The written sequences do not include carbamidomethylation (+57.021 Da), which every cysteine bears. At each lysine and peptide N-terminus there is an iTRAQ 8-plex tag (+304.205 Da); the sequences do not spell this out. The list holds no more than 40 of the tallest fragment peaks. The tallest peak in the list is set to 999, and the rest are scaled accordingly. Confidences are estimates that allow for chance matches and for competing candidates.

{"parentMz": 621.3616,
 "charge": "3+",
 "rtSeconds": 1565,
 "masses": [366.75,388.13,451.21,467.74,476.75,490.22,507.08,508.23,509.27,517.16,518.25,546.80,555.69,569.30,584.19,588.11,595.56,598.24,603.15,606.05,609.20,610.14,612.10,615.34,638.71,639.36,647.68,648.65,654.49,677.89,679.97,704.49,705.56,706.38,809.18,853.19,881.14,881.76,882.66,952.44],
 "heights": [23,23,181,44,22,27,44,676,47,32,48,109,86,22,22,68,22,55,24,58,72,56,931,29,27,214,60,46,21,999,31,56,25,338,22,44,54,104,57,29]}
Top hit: LVYGGGTTGLMGK
Assignment confidence: very high, 99%
Elemental formula: C69[13C]14H140N20[15N]2O23S
Theoretical neutral mass: 1861.0593 Da
Bonds covered: 6 of 12
Protein match: LOG family protein YJL055W (YJL055W, P47044)
Position in protein: 53-65
Organism: Saccharomyces cerevisiae
Annotation: 451.21 [y1] | 476.75 [b7 2+] | 490.22 [y2-H2O] | 508.23 [y2] | 509.27 [y2 M+1] | 517.16 [b2] | 546.80 [b9-H2O 2+] | 555.69 [b9 2+] | 612.10 [b10 2+] | 639.36 [y3] | 677.89 [b11 2+] | 706.38 [b12 2+] | 952.44 [b7]

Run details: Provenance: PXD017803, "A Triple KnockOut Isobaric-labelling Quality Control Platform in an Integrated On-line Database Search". Organism of origin: Saccharomyces cerevisiae. Digestion: trypsin. Fragmented using CID. Low-resolution MS/MS; allow 0.5 m/z on fragment masses.